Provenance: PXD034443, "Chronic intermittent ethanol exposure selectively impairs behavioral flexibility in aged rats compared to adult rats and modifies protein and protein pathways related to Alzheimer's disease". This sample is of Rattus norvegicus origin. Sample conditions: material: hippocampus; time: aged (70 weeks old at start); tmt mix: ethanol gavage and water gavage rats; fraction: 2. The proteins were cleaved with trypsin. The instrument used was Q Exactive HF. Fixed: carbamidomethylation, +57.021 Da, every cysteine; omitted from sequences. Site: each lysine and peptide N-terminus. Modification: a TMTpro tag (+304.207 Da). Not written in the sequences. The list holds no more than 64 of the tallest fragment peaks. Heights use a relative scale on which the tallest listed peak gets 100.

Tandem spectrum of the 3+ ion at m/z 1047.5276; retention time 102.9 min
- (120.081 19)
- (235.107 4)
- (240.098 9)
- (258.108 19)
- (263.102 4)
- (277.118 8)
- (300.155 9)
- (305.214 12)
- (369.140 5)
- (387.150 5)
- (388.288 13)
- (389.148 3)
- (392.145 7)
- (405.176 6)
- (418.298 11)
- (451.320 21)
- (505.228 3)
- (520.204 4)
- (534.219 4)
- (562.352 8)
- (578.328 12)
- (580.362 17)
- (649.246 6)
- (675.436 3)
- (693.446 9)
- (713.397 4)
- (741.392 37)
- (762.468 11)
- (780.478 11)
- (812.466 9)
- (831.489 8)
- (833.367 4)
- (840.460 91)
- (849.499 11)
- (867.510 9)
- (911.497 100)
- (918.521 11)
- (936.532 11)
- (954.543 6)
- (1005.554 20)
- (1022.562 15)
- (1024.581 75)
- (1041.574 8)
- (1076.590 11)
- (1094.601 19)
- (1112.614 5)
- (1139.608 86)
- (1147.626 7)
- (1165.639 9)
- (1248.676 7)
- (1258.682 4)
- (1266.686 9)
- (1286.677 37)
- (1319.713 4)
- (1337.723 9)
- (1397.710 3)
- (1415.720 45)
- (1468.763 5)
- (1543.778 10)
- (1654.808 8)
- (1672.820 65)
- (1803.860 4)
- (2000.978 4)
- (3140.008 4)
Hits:
#1 LCYVALDFEQEMATAASS[-18.0106]SSLEK | 0.25
#2 LCYVALDFEQEMATAASSS[-18.0106]SLEK | 0.25
#3 LCYVALDFEQEMATAAS[-18.0106]SSSLEK | 0.25
#4 something else | 0.25
Too few site-determining ions to place the modification firmly.
Observed mass: 3139.561 Da
Fragment assignments, assuming the first: 451.320 y1 | 580.362 y2 | 693.446 y3 | 780.478 y4 | 867.510 y5 | 936.532 y6 | 1094.601 y8 | 1165.639 y9 | 1266.686 y10 | 1337.723 y11 | 1468.763 y12 | 418.298 b1 | 578.328 b2 | 741.392 b3 | 840.460 b4 | 911.497 b5 | 1024.581 b6 | 1139.608 b7 | 1286.677 b8 | 1415.720 b9 | 1543.778 b10 | 1672.820 b11 | 1803.860 b12 | 562.352 y2-H2O | 675.436 y3-H2O | 762.468 y4-H2O | 849.499 y5-H2O | 918.521 y6-H2O | 1005.554 y7-H2O | 1076.590 y8-H2O | 1147.626 y9-H2O | 1248.676 y10-H2O | 1319.713 y11-H2O | 1397.710 b9-H2O | 1654.808 b11-H2O | 713.397 a3 | 812.466 a4 | 1258.682 a8 | 235.107 internal DF-CO | 240.098 internal EQ-H2O | 258.108 internal EQ | 263.102 internal DF | 277.118 internal FE | 300.155 internal ALD | 369.140 internal EQE-H2O | 387.150 internal EQE | 389.148 internal QEM | 392.145 internal DFE | 405.176 internal FEQ | 505.228 internal LDFE | 520.204 internal DFEQ | 534.219 internal FEQE | 120.081 imm(F) | 305.214 intact tag